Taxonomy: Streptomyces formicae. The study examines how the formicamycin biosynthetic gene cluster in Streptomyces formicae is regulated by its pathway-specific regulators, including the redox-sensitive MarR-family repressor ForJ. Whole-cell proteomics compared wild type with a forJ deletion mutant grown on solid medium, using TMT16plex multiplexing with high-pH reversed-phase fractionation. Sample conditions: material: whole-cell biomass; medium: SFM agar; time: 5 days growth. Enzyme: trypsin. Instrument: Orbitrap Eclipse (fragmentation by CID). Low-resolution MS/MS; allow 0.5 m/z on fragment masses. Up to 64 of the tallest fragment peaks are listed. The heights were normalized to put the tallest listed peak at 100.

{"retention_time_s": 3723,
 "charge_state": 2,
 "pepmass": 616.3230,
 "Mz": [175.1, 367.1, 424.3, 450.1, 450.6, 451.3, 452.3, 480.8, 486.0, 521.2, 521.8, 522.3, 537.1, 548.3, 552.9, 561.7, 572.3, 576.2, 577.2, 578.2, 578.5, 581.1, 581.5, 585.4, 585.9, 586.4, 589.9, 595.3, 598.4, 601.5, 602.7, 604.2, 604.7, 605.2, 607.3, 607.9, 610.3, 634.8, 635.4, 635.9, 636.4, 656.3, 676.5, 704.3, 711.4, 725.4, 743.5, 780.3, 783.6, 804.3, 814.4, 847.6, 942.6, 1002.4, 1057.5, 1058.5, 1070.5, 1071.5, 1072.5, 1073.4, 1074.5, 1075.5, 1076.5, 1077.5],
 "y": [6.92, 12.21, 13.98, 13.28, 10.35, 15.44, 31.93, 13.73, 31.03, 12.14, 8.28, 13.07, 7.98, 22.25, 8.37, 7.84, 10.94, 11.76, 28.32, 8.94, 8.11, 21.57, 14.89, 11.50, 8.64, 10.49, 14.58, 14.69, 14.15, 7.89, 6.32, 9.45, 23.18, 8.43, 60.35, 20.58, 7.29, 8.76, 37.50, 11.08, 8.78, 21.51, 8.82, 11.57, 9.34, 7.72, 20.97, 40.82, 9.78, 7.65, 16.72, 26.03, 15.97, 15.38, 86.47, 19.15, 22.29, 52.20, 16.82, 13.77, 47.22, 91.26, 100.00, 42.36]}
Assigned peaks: 175.1 -> y1, 424.3 -> a1, 452.3 -> b1, 576.2 -> y5, 607.3 -> prec-18^2+, 656.3 -> b3, 725.4 -> b4-18, 743.5 -> b4, 780.3 -> y7, 814.4 -> b5, 942.6 -> b6, 1057.5 -> b7, 1058.5 -> b7 iso1
Leading candidate: [TMTpro]-FGFSAQDR
Estimated confidence: very high
Alternative assignments: nothing close
Mods: a TMTpro tag on the N-terminus
Molecular formula: C49[13C]7H83N13[15N]2O16
Precursor error: -0.3 ppm
Share of listed intensity explained: 27%
Backbone bonds with an ion: 6 of 7
Protein: Carrier domain-containing protein (KY5_2298c, A0A291Q723)
Order taken from the database: G2-F3